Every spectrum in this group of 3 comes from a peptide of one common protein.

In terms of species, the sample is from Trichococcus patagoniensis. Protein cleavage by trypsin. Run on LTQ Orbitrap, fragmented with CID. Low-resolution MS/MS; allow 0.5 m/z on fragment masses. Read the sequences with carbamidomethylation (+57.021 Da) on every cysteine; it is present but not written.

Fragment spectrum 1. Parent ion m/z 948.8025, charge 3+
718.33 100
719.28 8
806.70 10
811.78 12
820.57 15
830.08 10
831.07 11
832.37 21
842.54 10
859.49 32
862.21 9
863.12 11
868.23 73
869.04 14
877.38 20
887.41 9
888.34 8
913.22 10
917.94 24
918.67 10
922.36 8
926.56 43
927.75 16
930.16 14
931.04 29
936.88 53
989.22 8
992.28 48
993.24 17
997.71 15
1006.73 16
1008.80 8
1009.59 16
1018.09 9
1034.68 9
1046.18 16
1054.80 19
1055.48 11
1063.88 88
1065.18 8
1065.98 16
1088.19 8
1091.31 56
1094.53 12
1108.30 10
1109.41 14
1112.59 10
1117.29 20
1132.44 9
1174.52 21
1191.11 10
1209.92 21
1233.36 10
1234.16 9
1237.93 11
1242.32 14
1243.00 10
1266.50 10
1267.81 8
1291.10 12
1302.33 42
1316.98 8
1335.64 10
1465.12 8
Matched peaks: 718.33 y(6), 719.28 y(6) 13C, 832.37 y(7), 877.38 b(16)^2+, 992.28 y(8), 1063.88 b(19)^2+, 1091.31 y(9), 1112.59 b(20)^2+, 1117.29 y(19)^2+, 1174.52 y(20)^2+, 1209.92 y(21)^2+, 1266.50 y(22)^2+, 1302.33 y(23)^2+, 1335.64 b(24)^2+
Ranking: {"QLALADFTTTKEYGTIVCNPPYGER": 0.99}

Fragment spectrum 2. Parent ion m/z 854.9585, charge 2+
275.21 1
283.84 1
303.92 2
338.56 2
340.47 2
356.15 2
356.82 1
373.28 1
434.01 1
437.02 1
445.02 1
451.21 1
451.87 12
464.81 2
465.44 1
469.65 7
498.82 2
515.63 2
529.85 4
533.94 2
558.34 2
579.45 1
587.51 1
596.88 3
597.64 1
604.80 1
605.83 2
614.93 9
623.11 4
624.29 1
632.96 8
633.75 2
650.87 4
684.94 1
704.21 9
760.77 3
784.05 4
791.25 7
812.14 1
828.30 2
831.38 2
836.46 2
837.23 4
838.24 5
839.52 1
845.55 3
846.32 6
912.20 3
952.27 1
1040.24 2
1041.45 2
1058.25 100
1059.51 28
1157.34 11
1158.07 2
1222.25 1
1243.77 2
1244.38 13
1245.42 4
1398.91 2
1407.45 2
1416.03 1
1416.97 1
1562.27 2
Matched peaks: 356.15 y(3)-H2O, 464.81 b(4), 529.85 y(9)^2+, 533.94 b(5)-H2O, 623.11 a(6), 632.96 b(6)-H2O, 650.87 b(6), 704.21 y(12)^2+, 760.77 y(13)^2+, 845.55 precursor-H2O^2+, 1058.25 y(9), 1157.34 y(10), 1244.38 y(11), 1245.42 y(11) 13C, 1407.45 y(12)
Ranking: {"STLYSVPDCQAIVKK": 0.99}

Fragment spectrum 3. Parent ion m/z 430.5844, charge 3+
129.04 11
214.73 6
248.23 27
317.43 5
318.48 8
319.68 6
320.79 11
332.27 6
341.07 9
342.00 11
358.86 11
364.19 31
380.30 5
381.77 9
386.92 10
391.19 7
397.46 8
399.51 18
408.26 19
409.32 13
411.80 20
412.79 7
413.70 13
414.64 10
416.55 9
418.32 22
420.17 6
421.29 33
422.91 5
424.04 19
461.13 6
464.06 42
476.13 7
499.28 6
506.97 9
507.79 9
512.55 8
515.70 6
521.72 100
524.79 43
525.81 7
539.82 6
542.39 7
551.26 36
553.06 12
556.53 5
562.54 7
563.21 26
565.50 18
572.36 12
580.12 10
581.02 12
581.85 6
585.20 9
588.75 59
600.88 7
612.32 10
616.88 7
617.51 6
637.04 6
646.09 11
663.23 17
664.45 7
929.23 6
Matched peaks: 129.04 y(1)-H2O, 248.23 y(2), 364.19 b(6)^2+, 413.70 b(7)^2+, 464.06 y(4), 499.28 b(4), 521.72 b(9)^2+, 524.79 y(9)^2+, 563.21 y(5), 572.36 b(10)^2+, 588.75 y(10)^2+, 612.32 b(5)
Ranking: {"IKKELDVSETK": 0.99}

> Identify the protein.
Putative N6-adenine-specific DNA methylase (C8U37_10954, A0A2T5IKE1).

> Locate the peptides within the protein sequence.
STLYSVPDCQAIVKK (101-115), QLALADFTTTKEYGTIVCNPPYGER (285-309), IKKELDVSETK (378-388).

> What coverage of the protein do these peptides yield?
51 of the 390 residues, or 13%.